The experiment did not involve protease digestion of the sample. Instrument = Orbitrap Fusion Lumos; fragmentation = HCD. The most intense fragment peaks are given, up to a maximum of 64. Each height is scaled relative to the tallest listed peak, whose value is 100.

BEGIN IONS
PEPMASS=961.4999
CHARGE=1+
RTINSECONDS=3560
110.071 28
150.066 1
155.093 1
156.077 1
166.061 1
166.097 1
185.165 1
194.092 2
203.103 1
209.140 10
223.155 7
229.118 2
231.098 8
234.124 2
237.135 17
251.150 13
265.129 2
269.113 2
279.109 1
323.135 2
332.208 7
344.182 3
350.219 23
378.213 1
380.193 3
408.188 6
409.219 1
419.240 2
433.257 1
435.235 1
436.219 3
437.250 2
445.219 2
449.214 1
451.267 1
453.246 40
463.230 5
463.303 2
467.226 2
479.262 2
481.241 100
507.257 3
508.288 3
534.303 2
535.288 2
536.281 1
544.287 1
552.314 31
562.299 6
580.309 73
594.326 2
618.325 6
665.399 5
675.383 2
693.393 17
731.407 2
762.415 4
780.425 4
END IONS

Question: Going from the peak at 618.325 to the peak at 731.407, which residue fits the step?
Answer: The distance between the peaks is 113.082, which fits the residue mass of leucine or isoleucine (L/I), 113.084.

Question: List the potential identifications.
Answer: TELHVISY
Chance of being right: 0.99

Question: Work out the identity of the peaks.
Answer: 110.071 -> Imm-H, 203.103 -> a2, 209.140 -> int(HV-CO), 223.155 -> int(LH-CO), 231.098 -> b2, 237.135 -> int(HV), 251.150 -> int(LH), 269.113 -> y2, 344.182 -> b3, 350.219 -> int(LHV), 380.193 -> int(ELH), 437.250 -> int(HVIS), 453.246 -> a4, 463.230 -> b4-H2O, 463.303 -> int(LHVI), 479.262 -> int(ELHV), 481.241 -> b4, 552.314 -> a5, 562.299 -> b5-H2O, 580.309 -> b5, 618.325 -> y5, 665.399 -> a6, 675.383 -> b6-H2O, 693.393 -> b6, 731.407 -> y6, 762.415 -> b7-H2O, 780.425 -> b7

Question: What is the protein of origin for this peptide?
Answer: E3 ubiquitin-protein ligase RNF213 (RNF213, Q63HN8), residues 4916 to 4923.

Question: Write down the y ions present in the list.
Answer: y2, y5 and y6.

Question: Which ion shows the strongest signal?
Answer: The ion observed at m/z 481.241 is b4. It represents the first 4 residues (TELH), charge 1+.

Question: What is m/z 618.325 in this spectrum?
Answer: What appears at m/z 618.325 is y5, namely the last 5 residues (HVISY), charge 1+.